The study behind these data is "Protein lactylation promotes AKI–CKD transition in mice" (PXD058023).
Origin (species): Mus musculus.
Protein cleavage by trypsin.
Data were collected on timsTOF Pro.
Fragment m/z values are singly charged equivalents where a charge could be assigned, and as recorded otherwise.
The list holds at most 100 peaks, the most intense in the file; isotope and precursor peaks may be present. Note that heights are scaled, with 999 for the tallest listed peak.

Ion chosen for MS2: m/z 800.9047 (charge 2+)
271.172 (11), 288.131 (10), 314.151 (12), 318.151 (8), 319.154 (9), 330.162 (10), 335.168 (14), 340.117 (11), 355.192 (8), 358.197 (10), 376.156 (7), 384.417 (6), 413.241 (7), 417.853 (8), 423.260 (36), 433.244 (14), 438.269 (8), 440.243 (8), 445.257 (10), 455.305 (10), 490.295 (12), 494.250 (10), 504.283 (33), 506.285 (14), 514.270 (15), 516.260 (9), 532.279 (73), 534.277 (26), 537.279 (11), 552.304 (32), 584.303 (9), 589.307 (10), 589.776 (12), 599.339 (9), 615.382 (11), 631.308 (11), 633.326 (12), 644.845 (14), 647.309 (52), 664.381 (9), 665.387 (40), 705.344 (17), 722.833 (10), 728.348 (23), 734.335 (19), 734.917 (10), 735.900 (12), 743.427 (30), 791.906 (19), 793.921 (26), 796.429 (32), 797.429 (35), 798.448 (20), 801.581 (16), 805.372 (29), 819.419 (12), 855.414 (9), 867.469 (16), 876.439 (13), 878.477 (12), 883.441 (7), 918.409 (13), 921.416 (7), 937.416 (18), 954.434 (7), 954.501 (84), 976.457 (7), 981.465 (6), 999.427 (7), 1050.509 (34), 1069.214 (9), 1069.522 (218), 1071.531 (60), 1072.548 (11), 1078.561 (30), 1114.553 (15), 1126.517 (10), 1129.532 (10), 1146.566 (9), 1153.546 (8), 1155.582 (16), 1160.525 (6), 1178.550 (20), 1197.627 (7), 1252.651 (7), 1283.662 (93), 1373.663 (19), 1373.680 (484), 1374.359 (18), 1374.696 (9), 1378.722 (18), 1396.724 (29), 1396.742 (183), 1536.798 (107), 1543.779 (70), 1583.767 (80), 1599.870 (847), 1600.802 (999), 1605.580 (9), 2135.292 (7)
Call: GM[+15.9949]LK[+86.0368]DSAMLEYLK
Conf.: 0.90
Precursor mass error: +3.8 ppm
Matched intensity: 47%
Bond coverage: 10 of 12
From protein: Ezrin (Ezr, P26040)
Observed mass: 1599.795 Da
Order not fixed by the main ion series: Y11-K13
Identified fragments: b3 318.151, y3 423.260, a4 504.283, b4-H2O 514.270, b4 532.279, y4 552.304, b10^2 589.776, y10-H2O^2 633.326, b5 647.309, y5 665.387, b6 734.335, p-H2O^2 791.906, y6 796.429, b7 805.372, y7 867.469, b8-H2O 918.409, y8 954.501, y9 1069.522, b10-CH4SO 1114.553, b10-H2O 1160.525, b10 1178.550, y10 1283.662, y11-H2O 1378.722, y11 1396.742, y12 1543.779, p 1600.802